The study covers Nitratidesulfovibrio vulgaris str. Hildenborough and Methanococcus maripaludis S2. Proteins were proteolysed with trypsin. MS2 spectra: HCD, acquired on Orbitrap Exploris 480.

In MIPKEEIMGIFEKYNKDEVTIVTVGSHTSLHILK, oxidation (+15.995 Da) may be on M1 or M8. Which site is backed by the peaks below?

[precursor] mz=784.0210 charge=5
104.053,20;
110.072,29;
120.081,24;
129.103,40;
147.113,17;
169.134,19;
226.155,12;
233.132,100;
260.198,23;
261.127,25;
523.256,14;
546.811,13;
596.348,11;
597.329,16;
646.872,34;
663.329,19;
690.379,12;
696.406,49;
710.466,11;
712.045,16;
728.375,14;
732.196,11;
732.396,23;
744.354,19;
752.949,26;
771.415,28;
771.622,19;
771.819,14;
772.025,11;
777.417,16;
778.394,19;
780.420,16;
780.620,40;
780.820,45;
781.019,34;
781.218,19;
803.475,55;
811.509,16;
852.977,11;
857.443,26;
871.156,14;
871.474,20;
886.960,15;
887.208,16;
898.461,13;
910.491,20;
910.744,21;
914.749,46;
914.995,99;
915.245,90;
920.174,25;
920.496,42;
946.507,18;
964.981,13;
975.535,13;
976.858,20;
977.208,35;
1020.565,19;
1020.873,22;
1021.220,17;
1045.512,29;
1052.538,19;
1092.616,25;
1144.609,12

When tested against b2 at 261.127, b6 at 744.354 and b7 at 857.443, the placement at M1 holds and the placement at M8 does not. Result: site M1, M(ox)IPKEEIMGIFEKYNKDEVTIVTVGSHTSLHILK.

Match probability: 98%
Fragment matches: M immonium (104.053); H immonium (110.072); F immonium (120.081); y1-H2O (129.103); y1 (147.113); internal PK (226.155); a2 (233.132); y2 (260.198); b2 (261.127); b9++ (523.256); y10++ (546.811); y11++ (596.348); internal PKEEI (597.329); y12++ (646.872); y13++ (696.406); y6 (710.466); b6 (744.354); y14++ (752.949); parent-H2O^5 (780.420); parent-NH3^5 (780.620); parent-NH3^5 isotope (780.820); parent-NH3^5 2nd isotope (781.019); parent-NH3^5 3rd isotope (781.218); y15++ (803.475); y7 (811.509); b7 (857.443); y23+++ (871.156); y24+++ (920.174); y26+++ (976.858); y27+++ (1020.565); b9 (1045.512); y10 (1092.616)